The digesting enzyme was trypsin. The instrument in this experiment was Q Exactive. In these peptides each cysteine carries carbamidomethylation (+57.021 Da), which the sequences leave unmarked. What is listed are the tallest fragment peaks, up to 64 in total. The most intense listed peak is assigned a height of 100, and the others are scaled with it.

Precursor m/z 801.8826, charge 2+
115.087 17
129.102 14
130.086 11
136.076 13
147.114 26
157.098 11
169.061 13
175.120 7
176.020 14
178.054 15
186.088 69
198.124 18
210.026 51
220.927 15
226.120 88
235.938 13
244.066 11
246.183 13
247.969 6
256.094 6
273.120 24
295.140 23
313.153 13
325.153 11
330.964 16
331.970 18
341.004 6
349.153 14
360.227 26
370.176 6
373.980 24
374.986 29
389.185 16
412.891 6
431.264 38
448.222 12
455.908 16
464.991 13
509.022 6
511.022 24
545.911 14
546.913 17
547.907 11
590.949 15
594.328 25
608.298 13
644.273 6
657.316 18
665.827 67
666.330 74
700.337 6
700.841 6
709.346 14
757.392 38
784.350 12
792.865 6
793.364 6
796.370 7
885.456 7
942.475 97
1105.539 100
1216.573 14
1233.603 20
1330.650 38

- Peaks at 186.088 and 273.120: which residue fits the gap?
  The observed gap, 87.032, agrees with the residue mass of serine (S), 87.032.

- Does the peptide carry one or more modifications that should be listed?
  No, none to report.

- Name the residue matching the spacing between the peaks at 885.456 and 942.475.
  Measured gap 57.019 versus residue mass 57.021: a match to glycine (G).

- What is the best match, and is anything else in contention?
  ANSPQYGQYYANVK
Match confidence: confident

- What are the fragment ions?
  129.102 → y1-H2O
130.086 → y1-NH3
136.076 → imm Y
147.114 → y1
169.061 → b2-NH3
186.088 → b2
198.124 → internal PQ-CO
226.120 → internal PQ
246.183 → y2
256.094 → b3-NH3
273.120 → b3
295.140 → internal SPQ-H2O
313.153 → internal SPQ
349.153 → internal QYG
360.227 → y3
370.176 → b4
389.185 → internal PQY
431.264 → y4
448.222 → internal YANV
594.328 → y5
644.273 → b6-NH3
657.316 → y11-NH3^2
665.827 → y11^2
666.330 → y11^2 M+1
700.337 → y12-H2O^2
700.841 → y12-H2O^2 M+1
709.346 → y12^2
757.392 → y6
885.456 → y7
942.475 → y8
1105.539 → y9
1216.573 → y10-NH3
1233.603 → y10
1330.650 → y11

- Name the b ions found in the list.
  b2, b3 and b4.

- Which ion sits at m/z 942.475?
  mz=942.475; ion=y8; description=the last 8 residues (GQYYANVK), charge 1+

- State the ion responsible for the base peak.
  You are looking at y9 at m/z 1105.539, which corresponds to the last 9 residues (YGQYYANVK), charge 1+.

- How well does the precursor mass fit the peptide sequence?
  The m/z should be 801.8810 in theory, so the error is +2.0 ppm.